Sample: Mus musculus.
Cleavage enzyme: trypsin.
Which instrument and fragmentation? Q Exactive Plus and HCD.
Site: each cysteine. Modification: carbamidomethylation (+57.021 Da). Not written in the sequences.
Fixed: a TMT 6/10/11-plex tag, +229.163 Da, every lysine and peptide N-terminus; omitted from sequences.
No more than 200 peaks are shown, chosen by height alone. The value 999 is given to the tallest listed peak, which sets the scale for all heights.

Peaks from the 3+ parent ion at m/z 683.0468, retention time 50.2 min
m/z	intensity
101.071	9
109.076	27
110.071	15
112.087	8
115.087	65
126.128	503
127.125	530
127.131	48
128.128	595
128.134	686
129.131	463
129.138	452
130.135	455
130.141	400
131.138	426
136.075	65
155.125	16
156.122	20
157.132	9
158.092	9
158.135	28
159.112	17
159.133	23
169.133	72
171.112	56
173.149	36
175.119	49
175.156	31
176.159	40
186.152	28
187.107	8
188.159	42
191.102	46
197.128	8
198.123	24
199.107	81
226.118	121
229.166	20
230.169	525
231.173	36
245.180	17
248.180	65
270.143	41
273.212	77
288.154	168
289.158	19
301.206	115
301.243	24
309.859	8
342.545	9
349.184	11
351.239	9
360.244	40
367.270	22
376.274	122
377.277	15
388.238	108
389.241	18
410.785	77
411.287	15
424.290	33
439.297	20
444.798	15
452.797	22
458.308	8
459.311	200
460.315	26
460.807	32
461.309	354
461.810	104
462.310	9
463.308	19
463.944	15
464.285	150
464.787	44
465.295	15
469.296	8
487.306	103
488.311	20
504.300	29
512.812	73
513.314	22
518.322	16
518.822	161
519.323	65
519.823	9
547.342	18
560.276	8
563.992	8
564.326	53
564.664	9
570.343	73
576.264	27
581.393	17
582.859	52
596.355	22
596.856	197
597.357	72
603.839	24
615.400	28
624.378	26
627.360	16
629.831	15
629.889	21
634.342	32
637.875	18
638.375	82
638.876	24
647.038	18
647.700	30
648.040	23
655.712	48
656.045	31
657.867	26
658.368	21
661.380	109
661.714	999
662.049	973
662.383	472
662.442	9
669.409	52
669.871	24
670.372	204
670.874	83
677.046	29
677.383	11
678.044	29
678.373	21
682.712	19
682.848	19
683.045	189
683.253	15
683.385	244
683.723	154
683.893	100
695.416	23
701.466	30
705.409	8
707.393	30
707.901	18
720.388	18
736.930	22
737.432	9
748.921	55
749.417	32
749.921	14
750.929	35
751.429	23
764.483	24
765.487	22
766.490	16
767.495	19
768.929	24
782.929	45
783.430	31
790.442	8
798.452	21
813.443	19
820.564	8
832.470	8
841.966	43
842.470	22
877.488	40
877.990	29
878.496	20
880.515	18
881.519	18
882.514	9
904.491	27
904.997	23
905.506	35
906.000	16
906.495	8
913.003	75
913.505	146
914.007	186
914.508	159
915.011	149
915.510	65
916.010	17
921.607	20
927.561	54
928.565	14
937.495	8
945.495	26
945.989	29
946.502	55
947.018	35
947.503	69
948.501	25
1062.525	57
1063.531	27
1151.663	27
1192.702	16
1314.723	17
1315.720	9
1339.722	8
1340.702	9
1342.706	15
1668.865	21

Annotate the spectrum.
376.274: y1 | 367.270: y2^2+ | 820.564: y3 | 410.785: y3^2+ | 921.607: y4 | 461.309: y4^2+ | 518.822: y5^2+ | 1151.663: y6 | 1314.723: y7 | 657.867: y7^2+ | 301.206: b1 | 388.238: b2 | 487.306: b3 | 634.342: b4 | 452.797: y4-17^2+ | 469.296: b3-18 | 570.343: b4-64 | 669.409: b5-64 | 832.470: b6-64 | 947.503: b7-64 | 1062.525: b8-64 | 273.212: a1 | 360.244: a2 | 459.311: a3 | 661.714: parent-64^3+ | 677.046: parent-18^3+ | 683.045: parent^3+ | 136.075: imm. Y | 230.169: cleaved tag | 126.128: tag reporter | 127.125: tag reporter | 127.131: tag reporter | 128.128: tag reporter | 128.134: tag reporter | 129.131: tag reporter | 129.138: tag reporter | 130.135: tag reporter | 130.141: tag reporter | 131.138: tag reporter | 231.173: cleaved tag isotope | 377.277: y1 isotope | 389.241: b2 isotope | 411.287: y3^2+ isotope | 460.315: a3 isotope | 461.810: y4^2+ isotope | 462.310: y4^2+ 2nd isotope | 488.311: b3 isotope | 519.323: y5^2+ isotope | 519.823: y5^2+ 2nd isotope | 658.368: y7^2+ isotope | 662.049: parent-64^3+ isotope | 662.383: parent-64^3+ 2nd isotope | 677.383: parent-18^3+ isotope | 683.385: parent^3+ isotope | 683.723: parent^3+ 2nd isotope | 948.501: b7-64 isotope | 1063.531: b8-64 isotope | 1315.720: y7 isotope

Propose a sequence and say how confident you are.
ASVM(+15.99)VYDDTSKK
Probability: 99%
Lower-ranked matches: -